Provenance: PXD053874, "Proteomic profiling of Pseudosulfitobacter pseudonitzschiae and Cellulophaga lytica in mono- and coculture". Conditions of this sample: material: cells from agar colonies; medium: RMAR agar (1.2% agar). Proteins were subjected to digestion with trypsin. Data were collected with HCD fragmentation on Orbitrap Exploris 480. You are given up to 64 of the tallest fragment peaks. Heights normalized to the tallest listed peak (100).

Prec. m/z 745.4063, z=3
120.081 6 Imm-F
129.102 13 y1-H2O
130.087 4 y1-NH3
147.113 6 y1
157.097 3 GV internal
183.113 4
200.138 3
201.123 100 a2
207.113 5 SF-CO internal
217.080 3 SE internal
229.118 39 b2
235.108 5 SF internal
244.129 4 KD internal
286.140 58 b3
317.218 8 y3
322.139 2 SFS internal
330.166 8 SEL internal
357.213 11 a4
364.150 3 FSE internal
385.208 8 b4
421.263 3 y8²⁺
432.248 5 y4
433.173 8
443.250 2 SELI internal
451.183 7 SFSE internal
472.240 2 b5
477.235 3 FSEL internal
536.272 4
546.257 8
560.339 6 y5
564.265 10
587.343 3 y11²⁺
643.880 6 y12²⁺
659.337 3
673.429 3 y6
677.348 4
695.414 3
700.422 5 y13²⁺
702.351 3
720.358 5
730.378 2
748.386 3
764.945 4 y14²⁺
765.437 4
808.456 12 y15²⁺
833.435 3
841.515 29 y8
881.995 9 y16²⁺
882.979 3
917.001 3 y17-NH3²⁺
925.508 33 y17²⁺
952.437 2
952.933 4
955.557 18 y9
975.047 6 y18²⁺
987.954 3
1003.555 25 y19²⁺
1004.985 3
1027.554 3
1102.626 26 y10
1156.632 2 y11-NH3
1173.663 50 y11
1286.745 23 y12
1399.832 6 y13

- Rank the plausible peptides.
  * DLGVSFSELIAFNPALKDGIK, high, 99%

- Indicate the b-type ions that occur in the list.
  b2, b3, b4 and b5.

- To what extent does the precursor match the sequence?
  Theoretical m/z 745.4071; mass error -1.1 ppm.

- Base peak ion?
  m/z 201.123 is due to a2, that is, the first 2 residues (DL), charge 1+, minus CO.